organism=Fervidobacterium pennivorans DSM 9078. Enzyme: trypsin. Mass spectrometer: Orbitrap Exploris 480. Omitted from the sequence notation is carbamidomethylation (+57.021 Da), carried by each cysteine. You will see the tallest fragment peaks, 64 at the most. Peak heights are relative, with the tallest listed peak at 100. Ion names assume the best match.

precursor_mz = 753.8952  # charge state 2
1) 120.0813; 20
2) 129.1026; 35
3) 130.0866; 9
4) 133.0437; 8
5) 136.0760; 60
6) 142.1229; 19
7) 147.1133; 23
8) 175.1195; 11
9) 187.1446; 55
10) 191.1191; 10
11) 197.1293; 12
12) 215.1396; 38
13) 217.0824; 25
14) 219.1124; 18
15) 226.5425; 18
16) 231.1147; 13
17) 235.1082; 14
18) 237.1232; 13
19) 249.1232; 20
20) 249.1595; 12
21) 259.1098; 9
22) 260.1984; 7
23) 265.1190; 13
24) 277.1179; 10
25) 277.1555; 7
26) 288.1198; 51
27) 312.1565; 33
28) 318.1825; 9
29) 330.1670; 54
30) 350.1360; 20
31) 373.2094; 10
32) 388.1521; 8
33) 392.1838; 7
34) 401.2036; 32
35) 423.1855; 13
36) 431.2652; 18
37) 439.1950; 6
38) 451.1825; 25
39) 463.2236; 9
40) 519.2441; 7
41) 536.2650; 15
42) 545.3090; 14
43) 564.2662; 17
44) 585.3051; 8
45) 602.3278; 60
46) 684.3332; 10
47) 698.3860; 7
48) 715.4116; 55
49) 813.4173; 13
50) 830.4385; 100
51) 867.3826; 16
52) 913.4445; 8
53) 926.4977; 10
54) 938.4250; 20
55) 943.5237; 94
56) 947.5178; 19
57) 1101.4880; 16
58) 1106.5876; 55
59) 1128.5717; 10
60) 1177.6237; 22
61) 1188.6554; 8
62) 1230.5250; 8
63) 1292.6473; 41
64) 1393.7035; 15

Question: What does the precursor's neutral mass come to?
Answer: 1505.776 Da, i.e. (m/z − 1.00728) × 2.

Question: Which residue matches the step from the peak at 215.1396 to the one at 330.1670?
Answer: The residue matching the gap of 115.0274 is aspartate (D), residue mass 115.0269.

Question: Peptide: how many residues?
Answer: 14 residues long.

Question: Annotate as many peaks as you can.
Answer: 147.1133 y(1), 260.1984 y(2), 431.2652 y(4), 545.3090 y(5), 602.3278 y(6), 715.4116 y(7), 830.4385 y(8), 943.5237 y(9), 1106.5876 y(10), 1177.6237 y(11), 1292.6473 y(12), 1393.7035 y(13), 215.1396 b(2), 330.1670 b(3), 401.2036 b(4), 564.2662 b(5), 129.1026 y(1)-H2O, 130.0866 y(1)-NH3, 585.3051 y(6)-NH3, 698.3860 y(7)-NH3, 813.4173 y(8)-NH3, 926.4977 y(9)-NH3, 197.1293 b(2)-H2O, 312.1565 b(3)-H2O, 187.1446 a(2), 373.2094 a(4), 217.0824 internal-TD, 235.1082 internal-AY, 249.1595 internal-YI-CO, 277.1555 internal-YI, 288.1198 internal-TDA, 350.1360 internal-DAY, 392.1838 internal-YID, 451.1825 internal-TDAY, 463.2236 internal-DAYI, 136.0760 imm. Y

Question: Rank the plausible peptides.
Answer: ITDAYIDLGNGNLK
Match probability: 0.99

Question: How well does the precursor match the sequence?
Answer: The error is +2.2 ppm relative to the theoretical m/z of 753.8936.

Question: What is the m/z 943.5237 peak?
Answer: Peak m/z 943.5237 -> y(9): the last 9 residues (IDLGNGNLK), charge 1+.